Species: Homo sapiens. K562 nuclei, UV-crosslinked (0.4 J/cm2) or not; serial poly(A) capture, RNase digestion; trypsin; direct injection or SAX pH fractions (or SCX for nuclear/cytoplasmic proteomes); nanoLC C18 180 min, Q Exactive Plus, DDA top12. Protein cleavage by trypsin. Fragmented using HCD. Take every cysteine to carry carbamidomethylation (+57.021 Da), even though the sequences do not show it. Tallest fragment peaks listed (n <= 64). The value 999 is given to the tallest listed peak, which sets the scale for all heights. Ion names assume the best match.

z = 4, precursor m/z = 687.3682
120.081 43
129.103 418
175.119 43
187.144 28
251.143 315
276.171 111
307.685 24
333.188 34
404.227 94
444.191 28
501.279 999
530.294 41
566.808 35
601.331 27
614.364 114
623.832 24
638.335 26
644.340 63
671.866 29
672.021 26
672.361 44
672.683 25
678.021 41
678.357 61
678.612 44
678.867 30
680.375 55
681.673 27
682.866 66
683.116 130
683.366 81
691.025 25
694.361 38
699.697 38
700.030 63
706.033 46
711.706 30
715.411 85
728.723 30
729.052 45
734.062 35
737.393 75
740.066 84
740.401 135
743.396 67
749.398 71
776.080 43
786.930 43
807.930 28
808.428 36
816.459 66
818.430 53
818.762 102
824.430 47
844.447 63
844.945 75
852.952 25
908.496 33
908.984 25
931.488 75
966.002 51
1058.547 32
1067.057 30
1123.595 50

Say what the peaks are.
120.081 (immonium F), 175.119 (y1), 251.143 (y5^2+), 276.171 (b2), 307.685 (y6^2+), 333.188 (y3), 404.227 (b3), 501.279 (y5), 530.294 (y10^2+), 566.808 (b9^2+), 614.364 (y6), 623.832 (b10^2+), 644.340 (b16^3+), 671.866 (b11-17^2+), 678.021 (b17^3+), 678.357 (b17^3+ isotope), 680.375 (b11^2+), 682.866 (prec-18^4+), 683.116 (prec-17^4+), 683.366 (prec-17^4+ isotope), 694.361 (y13^2+), 711.706 (b18^3+), 715.411 (y7), 737.393 (b12^2+), 749.398 (b19^3+), 786.930 (b13^2+), 807.930 (y15^2+), 808.428 (y15^2+ isotope), 816.459 (y8), 824.430 (y22^3+), 844.447 (b14^2+), 844.945 (b14^2+ isotope), 908.496 (b15^2+), 931.488 (y9), 966.002 (b16^2+), 1058.547 (b18-17^2+), 1067.057 (b18^2+), 1123.595 (b19^2+)

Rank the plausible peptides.
FKQQKESKQNLNVDKDTTLPASAR (secure)

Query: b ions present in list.
b2, b3, b9, b10, b11, b12, b13, b14, b15, b16, b17, b18 and b19.

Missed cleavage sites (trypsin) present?
The missed-cleavage count is 4, with no cut after K2, K5, K8 and K15.

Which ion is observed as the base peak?
Identity of m/z 501.279: y5 - the last 5 residues (PASAR), charge 1+.